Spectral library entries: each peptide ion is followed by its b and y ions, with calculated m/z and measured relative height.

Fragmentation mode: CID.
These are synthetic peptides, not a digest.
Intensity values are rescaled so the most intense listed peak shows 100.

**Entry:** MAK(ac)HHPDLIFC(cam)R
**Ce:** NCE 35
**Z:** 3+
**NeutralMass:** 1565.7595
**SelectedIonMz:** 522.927
m/z	Int.	label
175.119	7	y1
187.099	2	b3++
203.085	4	b2
298.155	2	y4++
324.158	6	b5++
335.150	4	y2
354.697	4	y5++
372.684	1	b6++
373.190	18	b3
412.210	5	y6++
430.198	33	b7++
460.737	99	y7++
482.218	39	y3
486.740	15	b8++
510.249	17	b4
529.266	5	y8++
543.282	7	b9++
595.302	20	y4
597.795	39	y9++
616.816	7	b10++
647.308	54	b5
682.848	75	y10++
696.831	5	b11++
708.386	29	y5
718.367	100	y11++
744.361	1	b6
823.413	8	y6
859.388	2	b7
920.466	22	y7
972.472	1	b8
1057.525	6	y8

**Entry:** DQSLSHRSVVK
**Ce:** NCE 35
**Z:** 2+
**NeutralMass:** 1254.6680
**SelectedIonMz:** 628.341
m/z	Int.	label
244.093	6	b2
246.181	6	y2
331.125	4	b3
406.741	1	y7++
432.282	4	y4
456.220	8	b8++
463.283	3	y8++
505.754	30	b9++
506.799	19	y9++
531.241	1	b5
555.289	59	b10++
570.828	100	y10++
588.383	9	y5
668.300	3	b6
725.442	10	y6
812.474	19	y7
824.401	5	b7
911.433	2	b8
925.558	6	y8
1010.501	21	b9
1012.590	8	y9
1109.570	17	b10

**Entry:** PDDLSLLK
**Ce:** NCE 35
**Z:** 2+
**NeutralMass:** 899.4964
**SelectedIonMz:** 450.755
m/z	Int.	label
147.113	15	y1
213.087	29	b2
260.197	15	y2
328.114	35	b3
344.716	2	y6++
373.281	9	y3
441.198	12	b4
460.313	23	y4
528.230	5	b5
573.397	28	y5
641.314	13	b6
688.424	100	y6
754.398	8	b7
803.451	92	y7

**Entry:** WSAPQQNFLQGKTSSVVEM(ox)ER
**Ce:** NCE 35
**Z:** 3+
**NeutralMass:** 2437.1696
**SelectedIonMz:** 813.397
m/z	Int.	label
274.119	2	b2
345.156	1	b3
451.197	2	y3
570.267	1	b5
580.240	5	y4
591.295	1	y10++
619.806	7	y11++
679.308	10	y5
683.835	6	y12++
693.352	8	b12++
740.377	7	y13++
743.875	2	b13++
778.376	6	y6
787.392	3	b14++
865.408	7	y7
870.933	8	y15++
880.442	1	b16++
934.962	5	y16++
952.440	6	y8
959.437	1	b8
998.991	2	y17++
1047.518	100	y18++
1053.488	8	y9
1072.521	2	b9
1083.036	36	y19++
1126.552	7	y20++
1132.536	1	b20++
1200.580	2	b10
1238.604	1	y11

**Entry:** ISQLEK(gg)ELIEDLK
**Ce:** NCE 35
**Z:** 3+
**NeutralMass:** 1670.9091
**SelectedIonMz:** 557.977
m/z	Int.	label
201.123	12	b2
260.197	26	y2
309.179	6	y5++
329.182	10	b3
365.721	6	y6++
375.224	12	y3
407.227	3	b6++
430.242	2	y7++
442.266	11	b4
471.748	18	b7++
504.266	51	y4
528.290	45	b8++
551.311	11	y8++
571.309	25	b5
584.832	10	b9++
615.832	41	y9++
617.350	100	y5
649.354	3	b10++
672.374	35	y10++
706.867	10	b11++
730.435	79	y6
736.404	26	y11++
763.409	6	b12++
779.920	50	y12++
813.446	6	b6
859.477	8	y7
942.489	11	b7
1055.573	6	b8

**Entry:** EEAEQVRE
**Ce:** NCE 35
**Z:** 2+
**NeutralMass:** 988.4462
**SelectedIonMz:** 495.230
m/z	Int.	label
148.060	5	y1
259.092	5	b2
304.162	100	y2
330.130	5	b3
330.669	1	y5++
366.188	18	y6++
403.230	44	y3
421.704	9	b7++
430.709	3	y7++
459.172	4	b4
531.289	67	y4
587.231	2	b5
660.331	16	y5
686.299	4	b6
731.368	20	y6
842.400	5	b7

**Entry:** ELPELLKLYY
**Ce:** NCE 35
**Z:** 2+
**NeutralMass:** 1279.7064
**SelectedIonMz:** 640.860
m/z	Int.	label
182.081	3	y1
243.134	4	b2
340.187	3	b3
345.145	8	y2
458.229	3	y3
468.792	1	b8++
519.797	100	y8++
550.324	29	b9++
576.339	3	y9++
582.313	6	b5
586.324	19	y4
695.397	8	b6
699.408	8	y5
812.492	4	y6
823.492	3	b7
936.576	10	b8
1038.587	15	y8
1099.640	18	b9

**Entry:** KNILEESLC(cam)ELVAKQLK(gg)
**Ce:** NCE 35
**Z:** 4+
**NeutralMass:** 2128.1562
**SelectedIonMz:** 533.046
m/z	Int.	label
210.803	1	y4+++
235.160	5	b4++
243.145	7	b2
261.156	4	y1
299.682	12	b5++
315.700	2	y4++
351.219	15	y5++
356.229	18	b3
364.203	11	b6++
374.240	3	y2
400.753	18	y6++
401.557	10	y9+++
407.719	12	b7++
439.252	13	y10+++
457.295	5	y7++
464.261	8	b8++
468.262	29	y11+++
469.313	32	b4
502.298	5	y3
511.276	20	y12+++
521.816	21	y8++
543.296	2	b14+++
544.276	3	b9++
554.291	6	y13+++
585.982	5	b15+++
591.985	6	y14+++
598.356	23	b5
601.832	100	y9++
608.798	3	b10++
623.677	3	b16+++
629.680	4	y15+++
630.393	6	y4
658.374	54	y10++
665.340	6	b11++
667.694	5	y16+++
701.430	55	y5
714.874	5	b12++
727.398	12	b6
750.392	2	b13++
766.411	46	y12++
800.499	2	y6
814.430	9	b7
830.932	9	y13++
878.469	2	b15++
927.515	1	b8

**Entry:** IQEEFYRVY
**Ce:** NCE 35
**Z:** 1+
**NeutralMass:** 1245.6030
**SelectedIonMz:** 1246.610
m/z	Int.	label
437.251	2	y3
500.235	3	b4
600.314	4	y4
647.304	4	b5
747.382	43	y5
810.367	5	b6
876.425	55	y6
966.468	100	b7
1005.468	12	y7
1065.536	32	b8
1133.526	3	y8

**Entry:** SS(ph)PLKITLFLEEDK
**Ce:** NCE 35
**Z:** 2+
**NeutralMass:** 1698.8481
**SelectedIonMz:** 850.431
m/z	Int.	label
262.140	7	y2
352.090	7	b3
391.182	21	y3
404.204	3	b7++
447.234	4	y7++
460.746	9	b8++
497.758	3	y8++
520.225	35	y4
534.280	5	b9++
554.300	9	y9++
590.823	17	b10++
593.269	10	b5
618.348	14	y10++
633.309	31	y5
674.890	18	y11++
706.354	48	b6
719.865	47	b12++
723.416	99	y12++
777.379	63	b13++
780.377	80	y6
806.915	39	y13++
807.401	49	b7
893.461	41	y7
920.485	13	b8
994.509	73	y8
1067.554	10	b9
1107.593	100	y9
1180.638	9	b10
1235.688	27	y10
1309.680	6	b11
1348.772	34	y11
1438.723	8	b12
1445.825	3	y12
1553.750	10	b13

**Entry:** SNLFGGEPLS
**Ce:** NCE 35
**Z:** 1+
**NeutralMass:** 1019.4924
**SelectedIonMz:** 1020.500
m/z	Int.	label
315.166	1	b3
316.187	7	y3
445.229	5	y4
462.235	3	b4
502.251	7	y5
519.256	1	b5
559.272	16	y6
576.278	4	b6
705.320	100	b7
706.341	24	y7
802.373	5	b8
819.425	14	y8
915.457	74	b9

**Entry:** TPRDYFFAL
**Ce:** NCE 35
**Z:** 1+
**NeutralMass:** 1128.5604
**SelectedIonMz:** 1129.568
m/z	Int.	label
355.209	4	b3
470.236	18	b4
633.299	5	b5
780.367	5	b6
927.436	15	b7
931.467	100	y7
998.473	43	b8
1028.520	13	y8

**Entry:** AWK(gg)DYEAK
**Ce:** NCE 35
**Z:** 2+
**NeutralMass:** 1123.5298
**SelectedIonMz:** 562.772
m/z	Int.	label
218.150	20	y2
258.124	26	b2
347.193	6	y3
389.680	5	b5++
434.214	22	y6++
454.201	5	b6++
489.719	5	b7++
500.262	35	b3
510.256	35	y4
527.254	43	y7++
615.289	16	b4
625.283	48	y5
778.352	7	b5
867.421	100	y6
907.394	31	b6
978.432	15	b7